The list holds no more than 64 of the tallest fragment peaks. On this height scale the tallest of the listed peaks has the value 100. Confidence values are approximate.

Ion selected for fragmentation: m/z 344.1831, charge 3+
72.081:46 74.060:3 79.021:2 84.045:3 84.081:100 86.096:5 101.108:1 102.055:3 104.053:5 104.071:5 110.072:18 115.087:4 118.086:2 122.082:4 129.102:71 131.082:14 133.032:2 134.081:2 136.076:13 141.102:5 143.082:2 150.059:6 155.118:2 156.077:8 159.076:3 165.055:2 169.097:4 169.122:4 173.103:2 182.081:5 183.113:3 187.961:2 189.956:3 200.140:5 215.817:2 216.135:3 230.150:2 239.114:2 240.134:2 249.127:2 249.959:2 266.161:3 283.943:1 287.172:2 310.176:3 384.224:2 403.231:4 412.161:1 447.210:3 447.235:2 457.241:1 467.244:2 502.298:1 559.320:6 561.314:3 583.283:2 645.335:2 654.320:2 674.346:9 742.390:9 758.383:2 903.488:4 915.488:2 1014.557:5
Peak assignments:
72.081,immonium V
74.060,immonium T
84.045,immonium E-H2O
84.081,immonium K-NH3
101.108,a1
102.055,immonium E
104.053,immonium M
110.072,immonium H
150.059,y1
183.113,b2-NH3
200.140,b2
249.127,y2
287.172,b3
First choice: KASKETHVM 0.95
Elemental formula: C43H75N13O14S; Precursor error: -0.2 ppm; Bond coverage: 4 of 8; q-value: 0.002; From protein: Proteasome activator complex subunit 2 (PSME2, Q9UL46); Neutral mass: 1029.527 Da; Order not shown by the fragments: K1-A2, K4-H7

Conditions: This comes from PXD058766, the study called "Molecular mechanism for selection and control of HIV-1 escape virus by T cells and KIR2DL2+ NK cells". Organisms in this study: Homo sapiens and Human immunodeficiency virus 1. Experimental condition: strain: CD4.221-C*12:02; material: B lymphoblastoid cells; treatment: HIV-1 NL4-3 PolV472A infection; genotype: virus Pol V472A mutant; time: 3 days post infection; extract: HLA class I peptides (W6/32 immunoprecipitation); fraction: odd fraction pool. The experiment did not involve protease digestion of the sample. These spectra were measured on Q Exactive HF.